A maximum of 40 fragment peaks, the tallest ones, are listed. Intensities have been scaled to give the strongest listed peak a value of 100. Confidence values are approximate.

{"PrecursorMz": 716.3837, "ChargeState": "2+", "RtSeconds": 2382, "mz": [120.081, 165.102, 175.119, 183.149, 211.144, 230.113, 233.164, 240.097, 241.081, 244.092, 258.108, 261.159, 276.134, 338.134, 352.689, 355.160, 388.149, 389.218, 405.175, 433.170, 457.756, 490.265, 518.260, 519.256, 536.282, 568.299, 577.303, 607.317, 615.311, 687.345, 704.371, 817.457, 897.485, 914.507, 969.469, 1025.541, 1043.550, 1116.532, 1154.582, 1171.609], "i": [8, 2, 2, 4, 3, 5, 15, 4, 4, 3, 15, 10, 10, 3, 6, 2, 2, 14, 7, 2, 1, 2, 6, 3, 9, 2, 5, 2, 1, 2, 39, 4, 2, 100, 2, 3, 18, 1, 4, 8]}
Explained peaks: 914.507 (y8), 704.371 (y6), 1043.550 (y9), 233.164 (a2), 258.108 (int. QE), 389.218 (b3), 261.159 (b2), 276.134 (int. FQ), 536.282 (y4), 1171.609 (y10), 120.081 (immonium F), 405.175 (int. FQE), 352.689 (y6^2), 518.260 (b4), 577.303 (y10-H2O^2), 230.113 (int. QE-CO), 240.097 (int. QE-H2O), 817.457 (y7), 1154.582 (y10-NH3), 183.149 (int. PL-CO), 211.144 (int. PL), 519.256 (y4-NH3), 1025.541 (y9-H2O), 687.345 (y6-NH3), 175.119 (y1), 897.485 (y8-NH3), 607.317 (y5), 490.265 (a4), 355.160 (int. QEP), 457.756 (y8^2), 615.311 (b5)
Suggested sequence: IFQEPLPAPTYR
How sure: 0.99
Formula: C68H102N16O18
Monoisotopic mass: 1430.7558 Da
Precursor error: -2.1 ppm

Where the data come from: Experimental condition: run type: standard. Fragmentation type: HCD. No biological sample was used; the peptides were synthesised.